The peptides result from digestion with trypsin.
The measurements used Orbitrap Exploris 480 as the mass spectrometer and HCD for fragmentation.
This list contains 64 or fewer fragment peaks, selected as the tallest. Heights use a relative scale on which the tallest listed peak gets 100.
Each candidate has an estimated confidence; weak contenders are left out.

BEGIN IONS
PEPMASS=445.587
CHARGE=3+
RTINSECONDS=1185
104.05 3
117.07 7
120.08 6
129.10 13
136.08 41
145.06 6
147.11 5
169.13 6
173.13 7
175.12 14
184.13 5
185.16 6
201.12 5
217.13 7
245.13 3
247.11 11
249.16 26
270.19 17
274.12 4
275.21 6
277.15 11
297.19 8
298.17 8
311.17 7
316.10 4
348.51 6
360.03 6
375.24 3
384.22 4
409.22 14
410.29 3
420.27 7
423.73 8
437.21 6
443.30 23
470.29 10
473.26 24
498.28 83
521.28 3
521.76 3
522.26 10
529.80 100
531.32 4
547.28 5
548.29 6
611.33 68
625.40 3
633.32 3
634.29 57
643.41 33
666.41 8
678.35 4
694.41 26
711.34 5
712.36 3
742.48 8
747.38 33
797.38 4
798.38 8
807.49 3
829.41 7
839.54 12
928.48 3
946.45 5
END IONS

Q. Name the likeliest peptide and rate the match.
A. IYLVGREETVR
P(correct): 99%

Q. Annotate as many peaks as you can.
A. 136.08 is imm. Y | 175.12 is y1 | 249.16 is a2 | 277.15 is b2 | 375.24 is y3 | 423.73 is y7++ | 473.26 is y8++ | 521.28 is y9-NH3++ | 529.80 is y9++ | 611.33 is y10++ | 633.32 is y5 | 829.41 is y7-NH3 | 928.48 is y8-NH3
Probable second peptide in the scan: RLPMPVLSPAKK, 3+, precursor 446.28. Ions: 147.11 is y1 | 270.19 is b2 | 275.21 is y2 | 443.30 is y4 | 498.28 is b4 | 643.41 is y6 | 694.41 is b6 | 742.48 is y7 | 807.49 is b7 | 839.54 is y8